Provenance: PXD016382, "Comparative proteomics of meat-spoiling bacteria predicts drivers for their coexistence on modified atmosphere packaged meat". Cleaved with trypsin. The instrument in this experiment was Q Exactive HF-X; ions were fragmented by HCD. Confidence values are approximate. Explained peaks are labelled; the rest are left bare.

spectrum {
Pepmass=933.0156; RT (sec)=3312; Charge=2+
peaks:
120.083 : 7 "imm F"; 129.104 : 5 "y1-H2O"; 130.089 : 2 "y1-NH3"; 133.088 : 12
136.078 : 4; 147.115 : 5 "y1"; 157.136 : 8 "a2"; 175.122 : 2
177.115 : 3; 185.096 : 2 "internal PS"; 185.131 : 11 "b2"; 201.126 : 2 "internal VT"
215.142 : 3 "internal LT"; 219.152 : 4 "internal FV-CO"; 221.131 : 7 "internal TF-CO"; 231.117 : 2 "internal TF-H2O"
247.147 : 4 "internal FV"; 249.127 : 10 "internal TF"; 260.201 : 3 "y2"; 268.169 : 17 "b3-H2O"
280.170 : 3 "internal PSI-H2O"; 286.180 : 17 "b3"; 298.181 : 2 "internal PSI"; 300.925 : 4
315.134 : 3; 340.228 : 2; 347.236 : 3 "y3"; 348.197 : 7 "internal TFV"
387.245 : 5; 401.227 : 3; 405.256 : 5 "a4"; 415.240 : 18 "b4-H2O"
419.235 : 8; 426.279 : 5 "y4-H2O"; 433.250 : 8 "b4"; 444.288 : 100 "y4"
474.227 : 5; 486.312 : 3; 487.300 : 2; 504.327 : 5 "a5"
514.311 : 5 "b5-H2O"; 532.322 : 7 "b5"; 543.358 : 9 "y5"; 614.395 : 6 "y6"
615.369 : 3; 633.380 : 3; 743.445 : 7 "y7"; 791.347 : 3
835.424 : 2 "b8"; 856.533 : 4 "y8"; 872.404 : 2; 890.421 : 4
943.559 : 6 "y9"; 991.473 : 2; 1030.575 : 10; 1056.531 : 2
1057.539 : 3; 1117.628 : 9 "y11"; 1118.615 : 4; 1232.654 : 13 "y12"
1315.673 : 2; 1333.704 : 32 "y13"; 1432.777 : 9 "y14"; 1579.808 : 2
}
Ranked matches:
  ALTFVTDSSSIEAVPSIK: almost certain
Elemental formula: C83H137N19O29
Theoretical neutral mass: 1863.9830 Da
Error: +18.1 ppm
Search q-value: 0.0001